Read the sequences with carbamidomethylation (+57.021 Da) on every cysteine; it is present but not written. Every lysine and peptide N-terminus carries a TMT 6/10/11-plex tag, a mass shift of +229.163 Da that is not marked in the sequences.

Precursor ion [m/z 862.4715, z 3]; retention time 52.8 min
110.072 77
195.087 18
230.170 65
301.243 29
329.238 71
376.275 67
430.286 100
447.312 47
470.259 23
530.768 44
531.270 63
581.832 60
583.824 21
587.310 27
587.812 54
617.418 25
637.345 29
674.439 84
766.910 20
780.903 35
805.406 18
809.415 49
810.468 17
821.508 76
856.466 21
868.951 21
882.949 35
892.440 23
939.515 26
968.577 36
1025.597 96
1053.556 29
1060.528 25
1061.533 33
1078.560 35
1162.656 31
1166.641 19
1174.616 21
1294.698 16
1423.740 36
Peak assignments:
  376.28 y1
  447.31 y2
  617.42 y4
  674.44 y5
  821.51 y6
  968.58 y7
  1025.60 y8
  1162.66 y9
  581.83 y9++
  1078.56 y17++
  329.24 b1
  430.29 b2
  810.47 b5
  939.52 b6
  1053.56 b7
  1166.64 b8
  1294.70 b9
  1423.74 b10
  780.90 b11++
  809.42 b12++
  882.95 b13++
  637.35 y10-H2O++
  1061.53 b17-NH3++
  301.24 a1
  856.47 parent-H2O+++
  195.09 internal HG
  110.07 imm H
  230.17 tag ion
Top candidate: VTPPWENLQEHGFFGGLAK (99%)
Modifications: only the fixed ones | Error: +3.2 ppm | Explained intensity: 78% | Organism: Oceanidesulfovibrio marinus

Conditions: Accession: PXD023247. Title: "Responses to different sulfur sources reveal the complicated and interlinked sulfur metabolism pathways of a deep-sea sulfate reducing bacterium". The specimen is from Oceanidesulfovibrio marinus. Recorded for this sample: run type: fraction series; strain: CS1; material: cells. Enzyme used for proteolysis: trypsin. The peptide ions were fragmented by HCD; the mass spectrometer was Q Exactive Plus.